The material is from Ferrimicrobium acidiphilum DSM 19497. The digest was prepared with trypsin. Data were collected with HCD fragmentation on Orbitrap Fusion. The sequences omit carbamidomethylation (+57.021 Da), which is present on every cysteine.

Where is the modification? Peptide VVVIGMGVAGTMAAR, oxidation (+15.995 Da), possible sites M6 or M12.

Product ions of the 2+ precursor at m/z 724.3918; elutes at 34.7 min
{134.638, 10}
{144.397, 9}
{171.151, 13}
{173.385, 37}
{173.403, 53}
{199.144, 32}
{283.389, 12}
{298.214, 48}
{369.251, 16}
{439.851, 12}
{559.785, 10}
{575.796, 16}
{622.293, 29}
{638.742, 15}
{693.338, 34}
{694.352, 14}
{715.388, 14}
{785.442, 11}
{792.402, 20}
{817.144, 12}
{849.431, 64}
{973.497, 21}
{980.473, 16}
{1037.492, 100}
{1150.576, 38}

y6 at 622.293, y7 at 693.338 and y9 at 849.431 can be explained by M12 but not by M6. So it is M12: VVVIGMGVAGTM[Oxidation]AAR.

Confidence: 0.99
Peak identities: a2 (171.15); b2 (199.14); b3 (298.21); internal-VVIG (369.25); y12++ (575.80); y6 (622.29); y7 (693.34); parent-H2O++ (715.39); y8 (792.40); y9 (849.43); y11-CH4SO (973.50); y10 (980.47); y11 (1037.49); y12 (1150.58)